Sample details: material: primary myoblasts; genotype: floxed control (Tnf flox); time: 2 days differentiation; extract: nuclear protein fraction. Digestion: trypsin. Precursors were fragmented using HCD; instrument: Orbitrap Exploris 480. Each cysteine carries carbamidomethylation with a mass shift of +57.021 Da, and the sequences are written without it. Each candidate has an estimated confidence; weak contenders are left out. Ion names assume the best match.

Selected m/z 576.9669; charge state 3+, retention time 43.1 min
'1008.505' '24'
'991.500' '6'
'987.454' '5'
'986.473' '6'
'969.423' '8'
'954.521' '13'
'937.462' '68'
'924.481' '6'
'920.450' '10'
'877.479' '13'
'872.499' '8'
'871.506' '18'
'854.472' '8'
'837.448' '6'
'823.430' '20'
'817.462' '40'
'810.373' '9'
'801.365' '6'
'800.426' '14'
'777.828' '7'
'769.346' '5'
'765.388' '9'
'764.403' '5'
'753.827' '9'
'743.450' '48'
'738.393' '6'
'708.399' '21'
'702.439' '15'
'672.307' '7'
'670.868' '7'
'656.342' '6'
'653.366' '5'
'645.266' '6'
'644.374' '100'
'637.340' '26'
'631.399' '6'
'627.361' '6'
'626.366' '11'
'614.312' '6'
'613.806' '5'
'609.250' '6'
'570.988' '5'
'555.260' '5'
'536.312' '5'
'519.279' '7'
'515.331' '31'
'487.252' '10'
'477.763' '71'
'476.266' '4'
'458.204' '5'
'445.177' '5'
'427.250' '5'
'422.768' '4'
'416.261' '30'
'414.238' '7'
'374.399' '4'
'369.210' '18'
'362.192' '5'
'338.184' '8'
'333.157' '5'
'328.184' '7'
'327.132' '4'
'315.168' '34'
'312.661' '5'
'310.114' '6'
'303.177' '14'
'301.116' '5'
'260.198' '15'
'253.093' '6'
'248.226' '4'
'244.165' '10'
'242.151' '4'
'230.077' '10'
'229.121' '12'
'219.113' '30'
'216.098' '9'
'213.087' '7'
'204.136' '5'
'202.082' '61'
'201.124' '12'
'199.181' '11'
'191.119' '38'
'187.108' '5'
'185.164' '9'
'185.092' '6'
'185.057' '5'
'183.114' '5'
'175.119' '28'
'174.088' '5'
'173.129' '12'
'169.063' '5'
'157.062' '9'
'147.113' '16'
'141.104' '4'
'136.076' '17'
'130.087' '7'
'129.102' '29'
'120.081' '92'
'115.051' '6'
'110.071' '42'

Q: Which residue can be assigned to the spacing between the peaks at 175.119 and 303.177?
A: With a residue mass of 128.059, glutamine (Q) matches the gap of 128.058.

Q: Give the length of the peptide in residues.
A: 15 residues long.

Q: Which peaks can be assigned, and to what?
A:
| m/z | ion |
|---|---|
| 175.119 | y1 |
| 303.177 | y2 |
| 416.261 | y3 |
| 515.331 | y4 |
| 644.374 | y5 |
| 743.450 | y6 |
| 871.506 | y7 |
| 764.403 | y13^2 |
| 202.082 | b2 |
| 315.168 | b3 |
| 414.238 | b4 |
| 986.473 | b9 |
| 626.366 | y5-H2O |
| 854.472 | y7-NH3 |
| 427.250 | y7-H2O^2 |
| 185.057 | b2-NH3 |
| 969.423 | b9-NH3 |
| 174.088 | a2 |
| 458.204 | internal NTNQ |

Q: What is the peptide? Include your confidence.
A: SNLVDNTNQVEVLQR - firm
Likely co-fragmented peptide: SLHDAIMIVR (2+), giving b2 201.124, b3 338.184, y5 631.399, y6 702.439, y7 817.462, y8 954.521